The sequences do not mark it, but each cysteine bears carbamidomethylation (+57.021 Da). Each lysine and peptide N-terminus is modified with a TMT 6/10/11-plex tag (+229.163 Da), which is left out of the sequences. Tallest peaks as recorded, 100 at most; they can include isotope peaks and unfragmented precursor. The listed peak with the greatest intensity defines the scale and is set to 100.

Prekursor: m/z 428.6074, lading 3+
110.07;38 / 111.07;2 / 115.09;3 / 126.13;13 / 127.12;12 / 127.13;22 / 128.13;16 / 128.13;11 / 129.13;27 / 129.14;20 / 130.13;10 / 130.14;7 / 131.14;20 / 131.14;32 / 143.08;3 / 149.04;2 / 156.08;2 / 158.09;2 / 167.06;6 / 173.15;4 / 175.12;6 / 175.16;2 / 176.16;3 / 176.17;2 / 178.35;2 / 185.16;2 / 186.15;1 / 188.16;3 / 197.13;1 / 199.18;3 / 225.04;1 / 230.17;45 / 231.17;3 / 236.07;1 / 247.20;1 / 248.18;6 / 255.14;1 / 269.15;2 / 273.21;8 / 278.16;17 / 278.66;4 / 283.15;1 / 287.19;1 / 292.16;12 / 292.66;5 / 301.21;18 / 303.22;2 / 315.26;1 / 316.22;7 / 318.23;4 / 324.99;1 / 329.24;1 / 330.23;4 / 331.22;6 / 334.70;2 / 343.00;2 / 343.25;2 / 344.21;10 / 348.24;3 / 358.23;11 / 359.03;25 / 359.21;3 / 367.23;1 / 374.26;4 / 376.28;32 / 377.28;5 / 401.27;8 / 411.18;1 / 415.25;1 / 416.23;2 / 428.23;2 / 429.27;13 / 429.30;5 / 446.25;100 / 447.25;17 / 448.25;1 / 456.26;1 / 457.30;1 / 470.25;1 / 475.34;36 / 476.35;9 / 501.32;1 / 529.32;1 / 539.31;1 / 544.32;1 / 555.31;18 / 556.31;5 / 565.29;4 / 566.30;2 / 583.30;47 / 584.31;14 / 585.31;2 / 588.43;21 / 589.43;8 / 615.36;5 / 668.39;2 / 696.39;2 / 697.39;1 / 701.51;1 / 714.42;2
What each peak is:
mz,ion
376.28,y1
475.34,y2
588.43,y3
701.51,y4
331.22,b1
446.25,b2
583.30,b3
292.16,b3 2+
696.39,b4
565.29,b3-H2O
283.15,b3-H2O 2+
303.22,a1
555.31,a3
668.39,a4
110.07,H immonium
230.17,cleaved tag
126.13,reporter
127.12,reporter
127.13,reporter
128.13,reporter
128.13,reporter
129.13,reporter
129.14,reporter
130.13,reporter
130.14,reporter
131.14,reporter
131.14,reporter
111.07,H immonium isotope
231.17,cleaved tag isotope
292.66,b3 2+ isotope
377.28,y1 isotope
447.25,b2 isotope
448.25,b2 2nd isotope
476.35,y2 isotope
556.31,a3 isotope
566.30,b3-H2O isotope
584.31,b3 isotope
585.31,b3 2nd isotope
589.43,y3 isotope
697.39,b4 isotope
Candidate peptides:
1. TDHIIVK - 0.98
Modified residues: only the fixed ones
Molecular formula: C53[13C]8H104N12[15N]2O15
Calculated monoisotopic mass: 1282.8015 Da
Precursor mass error: -0.9 ppm
Matched intensity: 73%
Bonds covered: 6 of 6
Observed mass: 1282.800 Da

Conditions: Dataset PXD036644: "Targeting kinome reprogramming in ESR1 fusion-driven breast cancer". Organisms in this study: Homo sapiens and Mus musculus. Cryo-pulverized tumors lysed in 8M urea, LysC/trypsin digested, TMT11 labelled, high-pH RP fractionated (96 to 25 fractions); Fe-NTA phosphopeptide enrichment; Easy-nLC 1200 with Orbitrap Fusion Lumos, HCD. Experimental condition: material: patient-derived xenograft tumor; clinical group: ER-positive breast cancer; fraction: 05. Proteins were cut into peptides with trypsin. Peptides were fragmented with HCD.